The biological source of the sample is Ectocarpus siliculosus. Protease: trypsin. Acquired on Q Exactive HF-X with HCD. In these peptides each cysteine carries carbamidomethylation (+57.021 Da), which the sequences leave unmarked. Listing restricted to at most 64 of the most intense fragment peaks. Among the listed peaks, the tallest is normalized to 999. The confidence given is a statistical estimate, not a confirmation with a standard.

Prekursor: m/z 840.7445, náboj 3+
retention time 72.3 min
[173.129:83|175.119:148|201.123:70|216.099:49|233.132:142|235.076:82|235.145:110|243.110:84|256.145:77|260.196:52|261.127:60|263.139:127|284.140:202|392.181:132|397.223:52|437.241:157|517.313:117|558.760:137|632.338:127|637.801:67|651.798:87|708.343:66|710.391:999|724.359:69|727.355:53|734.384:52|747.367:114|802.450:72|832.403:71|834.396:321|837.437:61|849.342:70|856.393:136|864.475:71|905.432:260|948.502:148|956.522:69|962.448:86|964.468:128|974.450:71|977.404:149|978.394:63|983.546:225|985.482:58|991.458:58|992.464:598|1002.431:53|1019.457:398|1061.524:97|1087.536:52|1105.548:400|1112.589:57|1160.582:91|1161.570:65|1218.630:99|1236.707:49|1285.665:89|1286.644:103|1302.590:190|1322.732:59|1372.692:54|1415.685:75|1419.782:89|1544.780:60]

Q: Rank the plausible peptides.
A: TVQFHNEYPWIISASDDQTIR
Confidence in the match: 99%

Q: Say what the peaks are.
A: 175.119 y1; 517.313 y4; 632.338 y5; 747.367 y6; 834.396 y7; 905.432 y8; 992.464 y9; 1105.548 y10; 1218.630 y11; 201.123 b2; 727.355 b6; 856.393 b7; 1019.457 b8; 558.760 b9++; 1302.590 b10; 651.798 b10++; 1415.685 b11; 708.343 b11++; 974.450 y9-H2O; 1087.536 y10-H2O; 1002.431 b8-NH3; 173.129 a2; 991.458 a8; 256.145 internal PW-CO; 284.140 internal PW; 397.223 internal PWI

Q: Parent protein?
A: Coatomer subunit alpha (CPC23, D8LL95), residues 98 to 118.

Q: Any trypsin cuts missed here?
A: No missed cleavages.

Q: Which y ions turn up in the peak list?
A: y1, y4, y5, y6, y7, y8, y9, y10 and y11.